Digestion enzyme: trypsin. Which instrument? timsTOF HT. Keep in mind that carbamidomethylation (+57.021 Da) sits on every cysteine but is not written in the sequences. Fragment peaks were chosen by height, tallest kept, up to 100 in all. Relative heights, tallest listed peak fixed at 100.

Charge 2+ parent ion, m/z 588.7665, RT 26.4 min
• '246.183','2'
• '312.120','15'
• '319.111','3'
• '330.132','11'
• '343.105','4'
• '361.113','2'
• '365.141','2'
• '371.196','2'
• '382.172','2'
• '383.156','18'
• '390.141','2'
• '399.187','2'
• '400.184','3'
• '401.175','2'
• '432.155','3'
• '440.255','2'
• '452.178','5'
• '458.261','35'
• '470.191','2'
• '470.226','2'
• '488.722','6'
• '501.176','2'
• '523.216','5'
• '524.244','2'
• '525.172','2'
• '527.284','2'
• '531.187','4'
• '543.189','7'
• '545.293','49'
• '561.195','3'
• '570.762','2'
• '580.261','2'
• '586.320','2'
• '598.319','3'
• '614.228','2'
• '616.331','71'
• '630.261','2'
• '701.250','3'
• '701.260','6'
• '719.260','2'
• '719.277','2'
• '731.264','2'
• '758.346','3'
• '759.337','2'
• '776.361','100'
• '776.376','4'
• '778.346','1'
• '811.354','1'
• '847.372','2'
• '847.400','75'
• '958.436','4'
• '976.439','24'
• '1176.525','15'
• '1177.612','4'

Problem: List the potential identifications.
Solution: {"EAEACASPDVK": "confident, 99%"}

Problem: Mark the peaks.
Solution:
- y2, 246.18
- b3-H2O, 312.12
- b3, 330.13
- b4-H2O, 383.16
- internal SPDV, 399.19
- b4, 401.18
- internal AEAC, 432.16
- y4-H2O, 440.26
- y4, 458.26
- y9^2, 488.72
- y10^2, 524.24
- y5-H2O, 527.28
- b5-H2O, 543.19
- y5, 545.29
- b5, 561.20
- precursor-NH3^2, 580.26
- y6-H2O, 598.32
- b6-H2O, 614.23
- y6, 616.33
- b7-H2O, 701.26
- b7, 719.26
- y7-H2O, 758.35
- y7-NH3, 759.34
- y7, 776.36
- y8, 847.40
- y9-H2O, 958.44
- y9, 976.44
- precursor, 1176.53

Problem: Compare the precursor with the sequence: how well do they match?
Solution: Referenced to the computed m/z of 588.7637, the error is +4.8 ppm.

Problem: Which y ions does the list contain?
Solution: y2, y4, y5, y6, y7, y8, y9 and y10.

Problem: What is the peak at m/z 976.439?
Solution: Identity of m/z 976.439: y9 - the last 9 residues (EACASPDVK), charge 1+.